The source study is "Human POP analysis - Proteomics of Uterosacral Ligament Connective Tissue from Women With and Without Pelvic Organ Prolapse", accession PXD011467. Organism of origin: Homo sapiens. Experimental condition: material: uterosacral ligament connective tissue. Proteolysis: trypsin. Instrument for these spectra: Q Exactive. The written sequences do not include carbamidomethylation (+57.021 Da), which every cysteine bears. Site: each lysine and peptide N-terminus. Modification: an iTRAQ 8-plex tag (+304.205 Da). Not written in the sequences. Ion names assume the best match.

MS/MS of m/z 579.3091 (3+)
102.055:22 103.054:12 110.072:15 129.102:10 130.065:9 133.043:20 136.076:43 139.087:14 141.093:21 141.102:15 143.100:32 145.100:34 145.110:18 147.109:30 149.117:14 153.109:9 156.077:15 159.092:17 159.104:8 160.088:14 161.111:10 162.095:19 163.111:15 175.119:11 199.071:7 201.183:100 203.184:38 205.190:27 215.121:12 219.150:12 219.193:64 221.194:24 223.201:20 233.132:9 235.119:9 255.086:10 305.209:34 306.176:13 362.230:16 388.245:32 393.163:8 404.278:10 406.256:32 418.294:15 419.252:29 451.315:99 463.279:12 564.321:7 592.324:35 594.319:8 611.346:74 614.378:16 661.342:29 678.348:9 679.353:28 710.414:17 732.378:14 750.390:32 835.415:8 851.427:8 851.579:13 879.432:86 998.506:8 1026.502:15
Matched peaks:
ion	m/z
y1+	451.315
y2+	611.346
y2++	306.176
y3+	710.414
b1+	406.256
b2+	463.279
b3+	592.324
b4+	679.353
b5+	750.390
b6+	879.432
b7+	1026.502
y2-NH3+	594.319
b4-H2O+	661.342
b5-H2O+	732.378
a3+	564.321
a7+	998.506
immonium E	102.055
immonium C(cam)	133.043
intact tag	305.209
Suggested sequence: TGESAEFVCK, 99%
Mods: only the fixed ones | Molecular formula: C61[13C]14H122N18[15N]2O24S | Calculated monoisotopic mass: 1734.9072 Da | Backbone bonds with an ion: 9 of 9 | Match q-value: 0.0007 | Source protein: Complement factor H-related protein 1 (CFHR1, Q03591) | Position in protein: 292-301 | Organism: Homo sapiens | Measured neutral mass: 1734.905 Da | Order not fixed by the main ion series: none